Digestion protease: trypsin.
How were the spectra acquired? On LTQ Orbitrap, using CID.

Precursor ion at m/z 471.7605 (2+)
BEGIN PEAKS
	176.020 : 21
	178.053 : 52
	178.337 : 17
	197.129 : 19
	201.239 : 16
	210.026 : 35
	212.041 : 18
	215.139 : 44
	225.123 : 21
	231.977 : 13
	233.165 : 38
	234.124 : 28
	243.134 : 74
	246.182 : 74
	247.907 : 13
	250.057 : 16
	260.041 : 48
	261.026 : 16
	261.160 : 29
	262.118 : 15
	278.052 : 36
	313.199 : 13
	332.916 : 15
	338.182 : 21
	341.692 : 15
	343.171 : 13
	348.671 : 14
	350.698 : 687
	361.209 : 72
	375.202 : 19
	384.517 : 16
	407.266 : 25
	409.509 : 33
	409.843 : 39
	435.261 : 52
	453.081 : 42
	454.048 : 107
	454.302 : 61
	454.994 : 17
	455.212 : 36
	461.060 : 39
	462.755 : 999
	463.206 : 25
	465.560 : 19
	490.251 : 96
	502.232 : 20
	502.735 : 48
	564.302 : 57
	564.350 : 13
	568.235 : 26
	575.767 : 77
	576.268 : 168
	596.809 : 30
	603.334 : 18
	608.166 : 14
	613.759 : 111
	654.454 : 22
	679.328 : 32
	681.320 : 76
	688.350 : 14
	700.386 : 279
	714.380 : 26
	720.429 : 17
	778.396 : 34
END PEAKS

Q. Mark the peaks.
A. 246.182 [y2+]; 361.209 [y3+]; 490.251 [y4+]; 603.334 [y5+]; 700.386 [y6+]; 350.698 [y6++]; 243.134 [b2+]; 341.692 [y6-H2O++]; 225.123 [b2-H2O+]; 435.261 [b4-H2O+]; 564.302 [b5-H2O+]; 679.328 [b6-H2O+]; 778.396 [b7-H2O+]; 215.139 [a2+]; 462.755 [prec-H2O++]; 455.212 [PIED internal]

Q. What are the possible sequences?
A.
1. ELPIEDVK (0.99)

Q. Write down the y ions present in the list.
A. y2, y3, y4, y5 and y6.

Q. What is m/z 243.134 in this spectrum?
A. m/z 243.134 corresponds to b2+, i.e. the first 2 residues (EL), charge 1+.

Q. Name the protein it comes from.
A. Fe-S cluster assembly protein SufD (sufD, A0A6G4IRD7), residues 415 to 422; the same sequence is also encoded elsewhere (other genes: 2).